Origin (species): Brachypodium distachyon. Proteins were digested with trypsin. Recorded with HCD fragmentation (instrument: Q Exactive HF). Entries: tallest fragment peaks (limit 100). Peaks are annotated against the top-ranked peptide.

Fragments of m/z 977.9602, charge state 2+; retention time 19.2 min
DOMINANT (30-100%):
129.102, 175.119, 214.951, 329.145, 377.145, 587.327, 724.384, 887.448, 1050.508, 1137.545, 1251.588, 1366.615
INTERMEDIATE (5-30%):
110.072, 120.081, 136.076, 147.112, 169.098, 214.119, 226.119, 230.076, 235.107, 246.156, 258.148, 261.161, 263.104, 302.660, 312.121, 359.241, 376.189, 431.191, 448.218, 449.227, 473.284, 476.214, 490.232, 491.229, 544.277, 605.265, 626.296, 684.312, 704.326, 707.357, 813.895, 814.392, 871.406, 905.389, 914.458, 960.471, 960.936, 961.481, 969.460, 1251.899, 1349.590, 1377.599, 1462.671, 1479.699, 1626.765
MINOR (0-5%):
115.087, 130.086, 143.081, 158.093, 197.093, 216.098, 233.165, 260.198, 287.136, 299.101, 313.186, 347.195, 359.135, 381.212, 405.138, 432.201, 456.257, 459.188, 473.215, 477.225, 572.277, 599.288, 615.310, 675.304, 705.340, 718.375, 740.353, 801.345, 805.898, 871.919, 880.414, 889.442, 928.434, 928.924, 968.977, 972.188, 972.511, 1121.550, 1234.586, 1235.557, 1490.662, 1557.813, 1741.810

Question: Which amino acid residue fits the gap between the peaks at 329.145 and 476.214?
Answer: The separation is 147.069, consistent with phenylalanine (F) at residue mass 147.068.

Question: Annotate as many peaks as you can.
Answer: y1 +R = 175.119, y2 +A = 246.156, y3 +L = 359.241, y4 +N = 473.284, y5 +N = 587.327, y6 +H = 724.384, y7 +Y = 887.448, y8 +Y = 1050.508, y9 +S = 1137.545, y10 +N = 1251.588, y10++ = 626.296, y11 +D = 1366.615, y12 +L = 1479.699, y12++ = 740.353, y13 +F = 1626.765, y13++ = 813.895, y14++ +D = 871.406, b2 +VN = 214.119, b3 +D = 329.145, b4 +F = 476.214, b6 +LD = 704.326, y1-NH3 = 158.093, y4-NH3 = 456.257, y6-NH3 = 707.357, y11-NH3 = 1349.590, y11-NH3++ = 675.304, y12-NH3 = 1462.671, b2-NH3 = 197.093, b3-NH3 = 312.121, b4-NH3 = 459.188, b5-NH3 = 572.277, b7-NH3 = 801.345, a4 = 448.218, internal ND = 230.076, internal FL-CO = 233.165, internal DF-CO = 235.107, internal FL = 261.161, internal DF = 263.104, internal DFL = 376.189, internal NDF = 377.145, internal NDFL = 490.232, imm H = 110.072, imm F = 120.081, imm Y = 136.076, y13++ isotope = 814.392

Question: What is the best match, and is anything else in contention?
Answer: VNDFLDNSYYHNNLAR, almost certain

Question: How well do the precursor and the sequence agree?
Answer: The theoretical value, m/z 977.9557, yields a relative error of +4.6 ppm.

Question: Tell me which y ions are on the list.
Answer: y1, y2, y3, y4, y5, y6, y7, y8, y9, y10, y11, y12, y13 and y14.